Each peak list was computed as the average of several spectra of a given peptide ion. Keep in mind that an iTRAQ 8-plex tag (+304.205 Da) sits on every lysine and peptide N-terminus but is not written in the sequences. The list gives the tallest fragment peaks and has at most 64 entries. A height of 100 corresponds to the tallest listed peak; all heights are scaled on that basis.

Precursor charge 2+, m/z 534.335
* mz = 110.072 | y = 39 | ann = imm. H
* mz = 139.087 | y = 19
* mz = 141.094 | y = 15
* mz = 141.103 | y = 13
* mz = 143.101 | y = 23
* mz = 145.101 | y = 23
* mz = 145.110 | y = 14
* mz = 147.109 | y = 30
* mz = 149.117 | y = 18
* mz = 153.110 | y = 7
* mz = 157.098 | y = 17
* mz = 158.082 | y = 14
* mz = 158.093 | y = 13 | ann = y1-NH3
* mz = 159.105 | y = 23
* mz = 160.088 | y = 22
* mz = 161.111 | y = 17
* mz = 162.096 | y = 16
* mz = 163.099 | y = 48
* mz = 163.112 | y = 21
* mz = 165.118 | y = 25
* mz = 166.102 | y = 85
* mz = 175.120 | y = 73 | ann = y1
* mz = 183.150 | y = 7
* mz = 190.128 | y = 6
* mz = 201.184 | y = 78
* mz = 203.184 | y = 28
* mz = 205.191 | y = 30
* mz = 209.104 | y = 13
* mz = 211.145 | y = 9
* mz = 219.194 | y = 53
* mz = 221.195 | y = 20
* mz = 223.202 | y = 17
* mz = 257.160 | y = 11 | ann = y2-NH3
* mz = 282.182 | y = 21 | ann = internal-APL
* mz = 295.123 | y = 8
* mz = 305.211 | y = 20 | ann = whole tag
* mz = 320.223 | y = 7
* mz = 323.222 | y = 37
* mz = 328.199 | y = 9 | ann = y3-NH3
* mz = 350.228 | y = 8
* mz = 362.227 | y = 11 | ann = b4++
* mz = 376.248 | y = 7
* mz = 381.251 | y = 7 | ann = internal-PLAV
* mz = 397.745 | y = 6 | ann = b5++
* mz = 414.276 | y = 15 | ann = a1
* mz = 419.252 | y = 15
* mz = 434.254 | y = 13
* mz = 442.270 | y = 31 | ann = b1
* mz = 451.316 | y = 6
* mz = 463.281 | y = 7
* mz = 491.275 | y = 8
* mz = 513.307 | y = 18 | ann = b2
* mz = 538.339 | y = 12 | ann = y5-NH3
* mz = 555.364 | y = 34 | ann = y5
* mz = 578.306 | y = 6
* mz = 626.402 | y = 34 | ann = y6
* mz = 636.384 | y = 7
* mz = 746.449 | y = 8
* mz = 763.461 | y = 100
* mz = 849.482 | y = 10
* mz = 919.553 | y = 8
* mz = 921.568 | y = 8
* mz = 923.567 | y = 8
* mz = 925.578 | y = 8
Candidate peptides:
#1 HAPLAVR	99%
Mods: only the fixed ones | Elemental formula: C41[13C]7H82N15[15N]O11 | Matched intensity: 26% | Bonds covered: 5 of 6 | Taxon: Escherichia coli | Order not fixed by the main ion series: P3-L4

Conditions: Sample: Escherichia coli. Peptides were fragmented with HCD.